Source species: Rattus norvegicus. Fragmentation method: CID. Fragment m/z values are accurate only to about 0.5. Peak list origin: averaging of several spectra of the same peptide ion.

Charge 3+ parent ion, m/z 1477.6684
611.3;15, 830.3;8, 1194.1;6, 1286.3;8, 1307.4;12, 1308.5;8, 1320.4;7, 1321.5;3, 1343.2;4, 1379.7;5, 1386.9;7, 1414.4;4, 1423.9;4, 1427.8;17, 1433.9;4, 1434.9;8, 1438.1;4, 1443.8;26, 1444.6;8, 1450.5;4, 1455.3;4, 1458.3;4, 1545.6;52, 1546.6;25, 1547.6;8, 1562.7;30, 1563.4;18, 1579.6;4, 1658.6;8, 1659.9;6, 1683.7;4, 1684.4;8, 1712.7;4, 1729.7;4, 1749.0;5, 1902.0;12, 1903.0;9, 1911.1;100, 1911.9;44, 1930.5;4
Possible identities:
1) EVDPAVPEVENQPPTGSNPSPESEGSAALPQPEEAEETWDSK | highly likely
Calculated monoisotopic mass: 4429.9834 Da | Share of listed intensity explained: 64% | Bond coverage: 8 of 41
Ion assignments:
* 611.3 = b6
* 1194.1 = y22++
* 1286.3 = y24++
* 1307.4 = b12
* 1308.5 = b12 iso1
* 1320.4 = y11
* 1321.5 = y11 iso1
* 1434.9 = b29-H2O++
* 1443.8 = b29++
* 1545.6 = y13
* 1546.6 = y13 iso1
* 1562.7 = y30++
* 1658.6 = y14
* 1683.7 = y32++
* 1712.7 = y15-NH3
* 1902.0 = y36-H2O++
* 1911.1 = y36++